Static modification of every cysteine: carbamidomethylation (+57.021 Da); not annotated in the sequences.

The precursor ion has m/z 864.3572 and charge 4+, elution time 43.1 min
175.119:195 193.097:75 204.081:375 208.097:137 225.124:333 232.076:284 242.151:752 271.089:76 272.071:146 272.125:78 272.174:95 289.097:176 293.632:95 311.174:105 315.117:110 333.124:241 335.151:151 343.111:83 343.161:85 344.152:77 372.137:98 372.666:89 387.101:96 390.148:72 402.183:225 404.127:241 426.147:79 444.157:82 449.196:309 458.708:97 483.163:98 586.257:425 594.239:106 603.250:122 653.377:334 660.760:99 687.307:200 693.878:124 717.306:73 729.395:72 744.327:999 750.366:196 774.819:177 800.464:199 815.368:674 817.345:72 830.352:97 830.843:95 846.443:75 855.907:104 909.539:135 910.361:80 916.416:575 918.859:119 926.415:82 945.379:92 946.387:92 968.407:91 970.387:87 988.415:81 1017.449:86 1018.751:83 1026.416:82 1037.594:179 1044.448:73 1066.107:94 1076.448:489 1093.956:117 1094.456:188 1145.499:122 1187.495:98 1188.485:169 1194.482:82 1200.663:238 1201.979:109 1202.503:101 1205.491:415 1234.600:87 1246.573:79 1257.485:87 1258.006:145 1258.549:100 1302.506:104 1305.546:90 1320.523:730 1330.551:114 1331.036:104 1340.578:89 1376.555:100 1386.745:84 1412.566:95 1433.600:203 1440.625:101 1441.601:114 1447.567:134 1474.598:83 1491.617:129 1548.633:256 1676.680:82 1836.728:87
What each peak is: 175.119 y1+, 335.151 y2+, 449.196 y3+, 586.257 y4+, 293.632 y4++, 687.307 y5+, 344.152 y5++, 744.327 y6+, 372.666 y6++, 815.368 y7+, 916.416 y8+, 458.708 y8++, 1076.448 y9+, 1205.491 y10+, 603.250 y10++, 1320.523 y11+, 660.760 y11++, 1433.600 y12+, 717.306 y12++, 1548.633 y13+, 774.819 y13++, 1676.680 y14+, 1836.728 y15+, 918.859 y15++, 968.407 y16++, 1093.956 y18++, 1201.979 y20++, 1330.551 y22++, 242.151 b2+, 402.183 b3+, 1187.495 y10-H2O+, 1188.485 y10-NH3+, 594.239 y10-H2O++, 1302.506 y11-H2O+, 910.361 y15-NH3++, 1257.485 y21-NH3++, 225.124 b2-NH3+, 204.081 internal CA-CO, 232.076 internal CA, 289.097 internal QC, 315.117 internal CAT-H2O, 333.124 internal CAT, 390.148 internal CATG, 404.127 internal CQD, 1094.456 y18++ M+1
Candidate peptides:
1) IQCATGYEQSEHNVCQDIDECTAGTHNCR picked at isotope +1 - medium
2) IQCATGYEQ(+0.98)SEHNVCQDIDECTAGTHNCR - very low
3) IQCATGYEQSEHN(+0.98)VCQDIDECTAGTHNCR - very low
From protein: EGF-containing fibulin-like extracellular matrix protein 1 (EFEMP1, A0A6J2F5T1); Position in protein: 166-194; Species: Zalophus californianus

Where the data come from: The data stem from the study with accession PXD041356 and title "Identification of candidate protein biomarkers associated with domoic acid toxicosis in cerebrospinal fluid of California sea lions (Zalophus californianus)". The sample originates from Zalophus californianus. The sample: material: cerebrospinal fluid; setting: stranded animals in rehabilitation, collected post-mortem. Protein cleavage by trypsin. Source instrument: Orbitrap Fusion Lumos.